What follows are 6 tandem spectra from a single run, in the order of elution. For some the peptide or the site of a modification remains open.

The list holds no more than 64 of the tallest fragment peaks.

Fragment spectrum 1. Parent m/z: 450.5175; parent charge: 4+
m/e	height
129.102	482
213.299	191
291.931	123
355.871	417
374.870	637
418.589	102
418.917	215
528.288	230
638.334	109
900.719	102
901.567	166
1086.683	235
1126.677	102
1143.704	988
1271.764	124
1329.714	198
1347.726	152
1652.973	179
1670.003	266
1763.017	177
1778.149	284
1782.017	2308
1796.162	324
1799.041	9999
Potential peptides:
1. [Acetyl]-SGRGKQGGKARAKAKTR, probability 90%
Fragment assignments: p = 1799.04, y11 = 1143.70, y16 = 1670.00, y10 = 1086.68, b5 = 528.29, y16-NH3 = 1652.97, y8 = 901.57, y12 = 1271.76, b6-H2O = 638.33, y11-NH3 = 1126.68

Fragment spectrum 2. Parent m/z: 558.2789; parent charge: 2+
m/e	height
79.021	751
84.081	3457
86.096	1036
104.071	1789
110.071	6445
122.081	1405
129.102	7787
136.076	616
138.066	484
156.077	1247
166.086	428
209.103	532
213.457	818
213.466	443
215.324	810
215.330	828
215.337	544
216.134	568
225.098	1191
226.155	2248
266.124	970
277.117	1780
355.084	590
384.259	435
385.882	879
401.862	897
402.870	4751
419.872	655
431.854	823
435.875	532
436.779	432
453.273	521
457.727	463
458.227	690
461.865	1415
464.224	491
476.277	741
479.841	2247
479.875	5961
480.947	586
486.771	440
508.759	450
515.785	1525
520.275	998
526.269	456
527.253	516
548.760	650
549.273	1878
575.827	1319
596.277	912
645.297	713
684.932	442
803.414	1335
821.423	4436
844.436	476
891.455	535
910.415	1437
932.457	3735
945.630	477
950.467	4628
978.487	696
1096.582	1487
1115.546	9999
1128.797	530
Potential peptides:
1. HSKENPKEF, probability 99%
Fragment assignments: p = 1115.55, H immonium = 110.07, b8 = 950.47, b7 = 821.42, b8-H2O = 932.46, K-NH3 immonium = 84.08, p-H2O^2 = 549.27, y2-H2O = 277.12, b7-H2O = 803.41, b2 = 225.10, y4 = 520.28, b5 = 596.28, y8 = 978.49, y7 = 891.46, b4-H2O = 464.22, y1 = 166.09

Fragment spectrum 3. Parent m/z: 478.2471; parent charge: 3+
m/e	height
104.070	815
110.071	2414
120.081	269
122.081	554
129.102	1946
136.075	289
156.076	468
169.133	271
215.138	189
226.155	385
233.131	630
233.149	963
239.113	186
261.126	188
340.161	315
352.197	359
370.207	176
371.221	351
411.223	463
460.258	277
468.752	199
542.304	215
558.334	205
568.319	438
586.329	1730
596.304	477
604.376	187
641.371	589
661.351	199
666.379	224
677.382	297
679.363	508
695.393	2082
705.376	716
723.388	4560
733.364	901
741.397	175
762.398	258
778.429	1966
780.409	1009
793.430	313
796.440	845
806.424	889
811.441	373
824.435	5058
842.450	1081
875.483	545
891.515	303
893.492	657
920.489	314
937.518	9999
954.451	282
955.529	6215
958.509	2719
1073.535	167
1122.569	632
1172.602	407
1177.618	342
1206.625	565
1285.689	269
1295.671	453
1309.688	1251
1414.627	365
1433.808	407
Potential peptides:
1. M[Oxidation]LVDPKHHRHF, probability 90%
Fragment assignments: y7 = 958.51, H immonium = 110.07, y5 = 733.36, a2 = 233.13, y4 = 596.30, b4-CH4SO = 411.22, y9 = 1172.60, F immonium = 120.08, y10 = 1285.69, b2 = 261.13, y8 = 1073.54

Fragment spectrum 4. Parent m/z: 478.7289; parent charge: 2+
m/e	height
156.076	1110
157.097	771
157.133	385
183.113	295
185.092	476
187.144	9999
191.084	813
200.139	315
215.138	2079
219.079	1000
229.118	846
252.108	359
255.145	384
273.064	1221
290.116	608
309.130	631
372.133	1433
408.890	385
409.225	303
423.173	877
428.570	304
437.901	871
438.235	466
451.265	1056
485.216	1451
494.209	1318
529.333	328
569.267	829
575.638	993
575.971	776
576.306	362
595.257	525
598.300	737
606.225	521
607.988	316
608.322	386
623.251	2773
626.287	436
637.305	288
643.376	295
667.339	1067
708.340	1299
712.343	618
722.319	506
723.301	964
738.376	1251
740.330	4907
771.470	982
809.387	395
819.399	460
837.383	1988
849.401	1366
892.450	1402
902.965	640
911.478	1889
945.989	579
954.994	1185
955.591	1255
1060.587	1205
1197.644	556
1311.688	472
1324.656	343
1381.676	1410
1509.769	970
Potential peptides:
1. M[Oxidation]AASEPVVH, probability 75%
2. M[Oxidation]AASERLY, probability 15%
Different peptides fit this precursor.
Fragment assignments (best match): y7 = 738.38, y1 = 156.08, y6 = 667.34, y4 = 451.27, b2 = 219.08, a2 = 191.08, b3 = 290.12, y2 = 255.15

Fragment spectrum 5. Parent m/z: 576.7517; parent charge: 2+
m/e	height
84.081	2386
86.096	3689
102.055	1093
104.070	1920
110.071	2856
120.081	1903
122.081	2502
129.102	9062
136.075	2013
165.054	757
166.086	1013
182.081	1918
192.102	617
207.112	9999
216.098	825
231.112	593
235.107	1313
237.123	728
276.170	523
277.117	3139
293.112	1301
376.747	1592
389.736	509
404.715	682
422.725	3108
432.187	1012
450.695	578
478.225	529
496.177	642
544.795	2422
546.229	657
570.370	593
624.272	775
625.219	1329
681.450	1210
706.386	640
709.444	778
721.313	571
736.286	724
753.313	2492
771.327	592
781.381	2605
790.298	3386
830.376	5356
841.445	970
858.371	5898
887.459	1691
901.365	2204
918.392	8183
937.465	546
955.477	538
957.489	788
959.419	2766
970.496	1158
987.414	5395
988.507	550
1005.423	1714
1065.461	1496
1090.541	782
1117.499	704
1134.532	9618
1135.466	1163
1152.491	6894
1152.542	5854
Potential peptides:
1. SFKDENHEF, probability 99%
Fragment assignments: a2 = 207.11, y7 = 918.39, p = 1152.49, b7 = 858.37, b8 = 987.41, a7 = 830.38, y6 = 790.30, y2-H2O = 277.12, H immonium = 110.07, a8 = 959.42, K-NH3 immonium = 84.08, y7-NH3 = 901.37, F immonium = 120.08, y8 = 1065.46, b2 = 235.11, E immonium = 102.06, y1 = 166.09, y3 = 432.19, y4 = 546.23, internal-DENH = 496.18, y7-H2O^2 = 450.70, b6 = 721.31, b4 = 478.23

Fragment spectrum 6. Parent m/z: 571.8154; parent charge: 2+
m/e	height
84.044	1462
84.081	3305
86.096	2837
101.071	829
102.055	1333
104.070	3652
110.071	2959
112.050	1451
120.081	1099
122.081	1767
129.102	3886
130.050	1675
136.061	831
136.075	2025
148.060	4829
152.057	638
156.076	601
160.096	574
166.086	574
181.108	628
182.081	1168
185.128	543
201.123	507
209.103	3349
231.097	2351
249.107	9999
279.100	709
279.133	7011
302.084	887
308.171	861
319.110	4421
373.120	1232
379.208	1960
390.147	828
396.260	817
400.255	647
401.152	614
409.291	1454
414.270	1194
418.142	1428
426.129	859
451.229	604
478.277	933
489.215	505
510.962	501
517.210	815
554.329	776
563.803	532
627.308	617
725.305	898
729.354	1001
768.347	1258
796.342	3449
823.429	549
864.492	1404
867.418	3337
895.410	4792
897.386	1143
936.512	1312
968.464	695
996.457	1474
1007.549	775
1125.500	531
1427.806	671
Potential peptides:
1. KAITPPQQPY, probability 90%
Fragment assignments: y2 = 279.13, K-NH3 immonium = 84.08, L/I immonium = 86.10, Y immonium = 136.08, Q-NH3 immonium = 84.04, b8 = 864.49, b4 = 414.27, y1 = 182.08, y6 = 729.35, Q immonium = 101.07, b4-H2O = 396.26

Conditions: Organisms in this study: Homo sapiens and Human immunodeficiency virus 1. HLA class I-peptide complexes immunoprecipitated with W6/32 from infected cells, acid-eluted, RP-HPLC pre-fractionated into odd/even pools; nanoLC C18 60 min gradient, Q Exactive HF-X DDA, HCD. No digest: the peptides were measured without adding a protease.